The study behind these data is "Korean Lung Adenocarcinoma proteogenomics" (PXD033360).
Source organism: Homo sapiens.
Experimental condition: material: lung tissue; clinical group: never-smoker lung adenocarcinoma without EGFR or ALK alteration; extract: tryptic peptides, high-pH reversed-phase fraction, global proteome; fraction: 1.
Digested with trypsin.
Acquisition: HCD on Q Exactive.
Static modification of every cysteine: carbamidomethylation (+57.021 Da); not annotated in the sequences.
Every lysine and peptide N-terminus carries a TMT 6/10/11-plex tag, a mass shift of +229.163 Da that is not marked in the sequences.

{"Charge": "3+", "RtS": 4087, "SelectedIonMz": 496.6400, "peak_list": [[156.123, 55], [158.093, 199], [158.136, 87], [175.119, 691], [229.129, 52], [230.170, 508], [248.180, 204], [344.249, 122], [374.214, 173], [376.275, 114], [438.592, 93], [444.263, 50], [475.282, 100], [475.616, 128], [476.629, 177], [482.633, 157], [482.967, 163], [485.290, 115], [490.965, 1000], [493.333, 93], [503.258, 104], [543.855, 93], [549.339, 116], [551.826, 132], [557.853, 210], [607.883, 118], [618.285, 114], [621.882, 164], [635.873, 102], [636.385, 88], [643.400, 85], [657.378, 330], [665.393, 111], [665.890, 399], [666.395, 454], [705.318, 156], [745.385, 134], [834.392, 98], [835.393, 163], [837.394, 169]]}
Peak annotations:
175.119  y1 +R
374.214  y3 +QA
503.258  y4 +E
745.385  y6 +LE
551.826  y7++ +K
493.333  b4++
557.853  b5++ +E
621.882  b6++ +Q
158.093  y1-NH3
229.129  y2-NH3
549.339  b5-NH3++
490.965  p-NH3+++
230.170  tag ion
Shortlist:
* RKLEEQAR | firm
Modifications: only the fixed ones
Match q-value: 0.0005
From protein: Src substrate cortactin (CTTN, Q14247)
Observed mass: 1486.898 Da